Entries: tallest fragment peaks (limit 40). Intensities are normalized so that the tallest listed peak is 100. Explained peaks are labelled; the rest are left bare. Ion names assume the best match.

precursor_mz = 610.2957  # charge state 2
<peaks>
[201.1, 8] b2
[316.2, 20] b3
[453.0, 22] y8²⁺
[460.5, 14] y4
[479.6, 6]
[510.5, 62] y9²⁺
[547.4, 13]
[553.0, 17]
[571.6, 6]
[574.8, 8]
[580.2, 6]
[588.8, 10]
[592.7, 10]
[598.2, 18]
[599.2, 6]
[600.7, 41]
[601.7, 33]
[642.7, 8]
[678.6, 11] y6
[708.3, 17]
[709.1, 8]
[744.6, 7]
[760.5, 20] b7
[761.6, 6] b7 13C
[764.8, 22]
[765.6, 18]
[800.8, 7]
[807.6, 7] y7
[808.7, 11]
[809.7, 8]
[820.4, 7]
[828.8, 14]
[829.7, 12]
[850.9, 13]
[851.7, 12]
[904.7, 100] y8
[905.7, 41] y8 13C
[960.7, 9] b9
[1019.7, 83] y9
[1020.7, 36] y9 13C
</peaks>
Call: AEDPEAFAELK
Confidence: 99%
Calculated monoisotopic mass: 1218.5768 Da
Precursor mass error: +0.0 ppm
Explained intensity: 57%
Backbone bonds with an ion: 6 of 10
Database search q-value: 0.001
Peptide ends: one end was not made by the enzyme

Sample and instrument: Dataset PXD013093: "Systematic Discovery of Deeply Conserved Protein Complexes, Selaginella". The sample comes from Selaginella moellendorffii. Conditions of this sample: run type: fraction series; material: green tissue; extract: native protein extract, size exclusion chromatography; fraction: SEC fraction 23. The proteins underwent trypsin digestion. Spectra from Orbitrap Fusion Lumos. Fragment tolerance: 0.5 m/z.